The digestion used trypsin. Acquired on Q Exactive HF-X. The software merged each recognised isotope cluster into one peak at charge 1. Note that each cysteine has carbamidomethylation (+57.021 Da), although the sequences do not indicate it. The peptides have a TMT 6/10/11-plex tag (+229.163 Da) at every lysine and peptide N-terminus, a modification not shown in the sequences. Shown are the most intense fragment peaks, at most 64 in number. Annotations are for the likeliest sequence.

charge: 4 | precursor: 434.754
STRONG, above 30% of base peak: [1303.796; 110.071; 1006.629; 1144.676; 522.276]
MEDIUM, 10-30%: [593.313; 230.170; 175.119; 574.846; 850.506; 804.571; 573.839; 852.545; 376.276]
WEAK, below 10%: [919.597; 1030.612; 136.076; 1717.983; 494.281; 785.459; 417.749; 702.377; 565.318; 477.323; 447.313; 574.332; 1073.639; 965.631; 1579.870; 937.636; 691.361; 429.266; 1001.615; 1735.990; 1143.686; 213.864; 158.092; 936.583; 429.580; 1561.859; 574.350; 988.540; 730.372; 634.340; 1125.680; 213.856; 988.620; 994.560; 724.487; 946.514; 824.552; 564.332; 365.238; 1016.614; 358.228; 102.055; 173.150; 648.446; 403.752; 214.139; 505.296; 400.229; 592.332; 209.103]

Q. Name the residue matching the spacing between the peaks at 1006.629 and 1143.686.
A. Measured gap 137.057 versus residue mass 137.059: a match to histidine (H).

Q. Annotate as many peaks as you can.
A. 376.276 -> y1 +K, 447.313 -> y2 +A, 804.571 -> y3 +K, 919.597 -> y4 +D, 1006.629 -> y5 +S, 1143.686 -> y6 +H, 522.276 -> b2 +YE, 593.313 -> b3 +A, 730.372 -> b4 +H, 988.620 -> y5-H2O, 1125.680 -> y6-H2O, 365.238 -> a1, 494.281 -> a2, 565.318 -> a3, 702.377 -> a4, 1735.990 -> precursor, 102.055 -> E immonium, 110.071 -> H immonium, 136.076 -> Y immonium, 230.170 -> tag ion

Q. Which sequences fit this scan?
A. YEAHSDKAK
P(correct): 99%

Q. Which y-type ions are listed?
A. y1, y2, y3, y4, y5 and y6.

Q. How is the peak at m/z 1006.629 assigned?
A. Identity of m/z 1006.629: y5 - the last 5 residues (SDKAK), charge 1+.

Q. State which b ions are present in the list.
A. b2, b3 and b4.

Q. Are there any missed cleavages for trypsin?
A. 1 skipped, after K7.